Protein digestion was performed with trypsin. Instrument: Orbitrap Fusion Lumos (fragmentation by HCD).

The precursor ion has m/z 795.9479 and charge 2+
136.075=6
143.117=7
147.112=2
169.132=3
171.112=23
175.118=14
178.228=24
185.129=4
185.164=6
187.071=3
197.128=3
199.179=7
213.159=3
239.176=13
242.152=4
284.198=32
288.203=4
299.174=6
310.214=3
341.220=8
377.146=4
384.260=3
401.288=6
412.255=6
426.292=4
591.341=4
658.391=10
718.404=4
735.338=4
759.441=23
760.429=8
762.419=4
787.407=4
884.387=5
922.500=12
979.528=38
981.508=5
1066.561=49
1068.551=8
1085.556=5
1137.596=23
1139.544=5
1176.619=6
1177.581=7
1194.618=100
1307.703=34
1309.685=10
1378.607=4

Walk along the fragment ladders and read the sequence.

With a charge of 2+, the precursor at m/z 795.9479 amounts to 1589.881 Da as a neutral molecule.

Start at 19.018 (water plus a proton) and follow the y series from the C-terminus:
y1 175.118: +156.100 = R
y2 288.203: +113.085 = L/I
y3 401.288: +113.085 = L/I
y 658.391: +257.103 = possibly A + W, or E + Q (order not shown)
y 759.441: +101.050 = T
y 922.500: +163.059 = Y
y 979.528: +57.028 = G
y 1066.561: +87.033 = S
y 1137.596: +71.035 = A
y 1194.618: +57.022 = G
y 1307.703: +113.085 = L/I
Beyond the last y ion, up to the whole peptide (MH+): 283.19 = an open gap

b ions in order from the N-terminus, measured from a proton (1.007):
b2 171.112: +170.105 = possibly A + V, or G + L/I (order not shown)
b3 284.198: +113.086 = L/I

Reading, N- to C-terminus: {170.105}LLGASGYT{257.103}LLR (unresolved stretches are given as masses). Any L could be I.

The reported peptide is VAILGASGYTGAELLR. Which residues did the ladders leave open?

VA weighs 170.106, for the gap of 170.105.
GAE weighs 257.101, for the gap of 257.103.
Calculated mass 1589.878 Da; observed 1589.881 Da.

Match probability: 0.99
Peaks accounted for:
y1 175.12
y2 288.20
y3 401.29
y6 658.39
y7 759.44
y8 922.50
y9 979.53
y10 1066.56
y11 1137.60
y12 1194.62
y13 1307.70
b2 171.11
b3 284.20
y3-NH3 384.26
y12-H2O 1176.62
y12-NH3 1177.58
a2 143.12
internal AI 185.13
internal LGA 242.15
immonium Y 136.08